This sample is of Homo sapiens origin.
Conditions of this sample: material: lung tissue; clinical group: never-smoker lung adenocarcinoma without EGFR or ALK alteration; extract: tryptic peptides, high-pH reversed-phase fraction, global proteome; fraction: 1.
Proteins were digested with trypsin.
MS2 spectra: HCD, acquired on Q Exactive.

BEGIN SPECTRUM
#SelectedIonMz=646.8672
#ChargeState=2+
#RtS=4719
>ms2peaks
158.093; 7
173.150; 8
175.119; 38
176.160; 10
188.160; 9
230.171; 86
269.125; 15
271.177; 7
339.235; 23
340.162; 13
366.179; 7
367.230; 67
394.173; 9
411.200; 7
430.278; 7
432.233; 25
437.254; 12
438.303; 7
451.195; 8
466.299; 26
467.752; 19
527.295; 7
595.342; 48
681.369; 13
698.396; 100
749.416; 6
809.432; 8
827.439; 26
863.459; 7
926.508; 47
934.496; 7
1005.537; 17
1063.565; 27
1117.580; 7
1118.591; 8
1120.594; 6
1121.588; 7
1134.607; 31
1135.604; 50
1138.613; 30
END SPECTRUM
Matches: {"(+229.16)-HVEPGNAAIR": "99%"}
Formula: C53[13C]4H94N17[15N]O16
Precursor mass error: -0.1 ppm
Explained intensity: 74%
Protein: Hydroxyacylglutathione hydrolase, mitochondrial (HAGH, Q16775)
Residues: 233-242
Precursor neutral mass: 1291.720 Da
Fragment assignments:
- y_7, 698.396
- cleaved tag, 230.171
- b_1, 367.230
- b_3, 595.342
- y_9, 926.508
- y_1, 175.119
- b_2, 466.299
- y_8, 827.439
- b_6^2, 432.233
- a_1, 339.235
- b_7^2, 467.752
- b_8, 1005.537
- internal PGN, 269.125
- y_7-NH3, 681.369
- internal PGNA, 340.162
- y_8-H2O, 809.432
- y_2-NH3, 271.177
- y_1-NH3, 158.093
- a_2, 438.303
- internal PGNAA, 411.200
- b_6, 863.459
- y_5-NH3, 527.295
- y_4, 430.278
- b_7, 934.496
- b_5, 749.416